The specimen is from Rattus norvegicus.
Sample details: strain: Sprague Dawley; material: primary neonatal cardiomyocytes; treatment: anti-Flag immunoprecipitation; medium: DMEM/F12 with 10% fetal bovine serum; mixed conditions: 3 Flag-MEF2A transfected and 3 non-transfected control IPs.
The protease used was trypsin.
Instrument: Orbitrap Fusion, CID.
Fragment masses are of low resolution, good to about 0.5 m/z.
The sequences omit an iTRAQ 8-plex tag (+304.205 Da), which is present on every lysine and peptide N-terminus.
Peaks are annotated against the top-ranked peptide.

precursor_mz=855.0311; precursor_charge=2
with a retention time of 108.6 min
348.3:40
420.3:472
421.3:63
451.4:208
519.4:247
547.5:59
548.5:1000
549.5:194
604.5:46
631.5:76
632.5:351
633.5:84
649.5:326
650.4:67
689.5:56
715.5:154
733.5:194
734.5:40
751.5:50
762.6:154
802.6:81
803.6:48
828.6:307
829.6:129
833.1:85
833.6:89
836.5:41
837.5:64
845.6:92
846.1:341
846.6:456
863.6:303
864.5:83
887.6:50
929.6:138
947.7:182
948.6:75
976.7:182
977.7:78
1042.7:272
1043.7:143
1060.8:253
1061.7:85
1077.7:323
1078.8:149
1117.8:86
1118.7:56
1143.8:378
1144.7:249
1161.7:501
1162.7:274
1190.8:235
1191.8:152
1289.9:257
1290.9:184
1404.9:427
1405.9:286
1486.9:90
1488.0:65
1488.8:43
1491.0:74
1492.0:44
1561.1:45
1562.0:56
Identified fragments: {"b1+": 420.3, "b1+ 13C": 421.3, "y1+": 451.4, "b2+": 519.4, "y2+": 548.5, "y2+ 13C": 549.5, "a3+": 604.5, "y3-H2O+": 631.5, "b3+": 632.5, "b3+ 13C": 633.5, "y3+": 649.5, "y3+ 13C": 650.4, "b4-H2O+": 715.5, "b4+": 733.5, "b4+ 13C": 734.5, "y4+": 762.6, "b5-H2O+": 828.6, "b5-H2O+ 13C": 829.6, "y5-H2O+": 845.6, "precursor-H2O++": 846.1, "y5+": 863.6, "y5+ 13C": 864.5, "b6-H2O+": 929.6, "b6+": 947.7, "b6+ 13C": 948.6, "y6+": 976.7, "y6+ 13C": 977.7, "b7-H2O+": 1042.7, "b7-H2O+ 13C": 1043.7, "b7+": 1060.8, "b7+ 13C": 1061.7, "y7+": 1077.7, "y7+ 13C": 1078.8, "b8-H2O+": 1143.8, "b8-H2O+ 13C": 1144.7, "b8+": 1161.7, "b8+ 13C": 1162.7, "y8+": 1190.8, "y8+ 13C": 1191.8, "y9+": 1289.9, "y9+ 13C": 1290.9}
Top candidate: DVLTITLTPK
Confidence: 0.99
Lower-ranked matches: nothing close
Modifications: only the fixed ones | Chemical formula: C64[13C]14H137N17[15N]2O22 | Calculated monoisotopic mass: 1708.0596 Da | Share of listed intensity explained: 79% | Cleavages seen: 9 of 9 | Stretches of unproven order: none